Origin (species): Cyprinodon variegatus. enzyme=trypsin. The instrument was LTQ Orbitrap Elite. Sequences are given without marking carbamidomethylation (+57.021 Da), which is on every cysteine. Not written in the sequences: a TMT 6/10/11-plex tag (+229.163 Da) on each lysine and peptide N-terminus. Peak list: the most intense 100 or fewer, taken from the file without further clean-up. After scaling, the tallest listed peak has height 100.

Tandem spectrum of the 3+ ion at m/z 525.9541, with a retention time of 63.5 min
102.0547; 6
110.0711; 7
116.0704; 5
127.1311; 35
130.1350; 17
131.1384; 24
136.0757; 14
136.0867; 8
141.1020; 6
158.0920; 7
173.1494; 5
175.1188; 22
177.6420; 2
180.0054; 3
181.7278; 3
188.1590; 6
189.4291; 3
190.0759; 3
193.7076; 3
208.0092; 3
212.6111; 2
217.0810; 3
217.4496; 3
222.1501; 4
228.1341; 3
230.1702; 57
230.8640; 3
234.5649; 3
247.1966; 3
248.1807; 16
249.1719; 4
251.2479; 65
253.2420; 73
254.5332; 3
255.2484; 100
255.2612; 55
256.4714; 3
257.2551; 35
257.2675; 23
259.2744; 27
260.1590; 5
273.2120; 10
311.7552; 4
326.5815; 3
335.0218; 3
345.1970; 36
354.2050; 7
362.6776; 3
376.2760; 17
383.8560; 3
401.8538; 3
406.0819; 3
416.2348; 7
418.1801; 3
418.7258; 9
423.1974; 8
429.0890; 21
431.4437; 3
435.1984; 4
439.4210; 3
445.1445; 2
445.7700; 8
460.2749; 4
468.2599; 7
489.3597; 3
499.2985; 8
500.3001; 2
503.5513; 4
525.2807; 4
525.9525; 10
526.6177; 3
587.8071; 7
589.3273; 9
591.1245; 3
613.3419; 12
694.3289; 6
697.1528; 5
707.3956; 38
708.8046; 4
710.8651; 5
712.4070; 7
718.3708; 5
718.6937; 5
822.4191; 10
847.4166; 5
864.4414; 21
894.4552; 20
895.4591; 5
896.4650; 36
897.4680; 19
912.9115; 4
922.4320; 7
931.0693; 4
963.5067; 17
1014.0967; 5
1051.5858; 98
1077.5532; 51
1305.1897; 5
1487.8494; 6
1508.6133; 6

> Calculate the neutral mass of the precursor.
By the relation M = (m/z − 1.00728) × 3, M is 1574.840 Da.

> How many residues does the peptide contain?
The peptide is 11 residues long.

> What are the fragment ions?
175.1188 = y1, 499.2985 = y4, 613.3419 = y5, 712.4070 = y6, 222.1501 = b2++, 864.4414 = b5, 963.5067 = b6, 1077.5532 = b7, 587.8071 = b8++, 158.0920 = y1-NH3, 589.3273 = b3-NH3, 718.3708 = b4-NH3, 847.4166 = b5-NH3, 525.9525 = prec+++, 102.0547 = imm(E), 136.0757 = imm(Y), 230.1702 = intact tag, 127.1311 = reporter ion, 130.1350 = reporter ion, 131.1384 = reporter ion, 500.3001 = y4 iso1

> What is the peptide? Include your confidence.
GRYEEVNPNLR [99%]

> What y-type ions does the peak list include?
y1, y4, y5 and y6.

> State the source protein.
Multiple inositol polyphosphate phosphatase 1 (A0A3Q2G1J7), residues 37 to 47.

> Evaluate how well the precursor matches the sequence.
Compared with the calculated m/z (525.9529), the error amounts to +2.3 ppm.

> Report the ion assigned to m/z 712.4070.
The peak at m/z 712.4070 is the ion y6, which here means the last 6 residues (VNPNLR), charge 1+.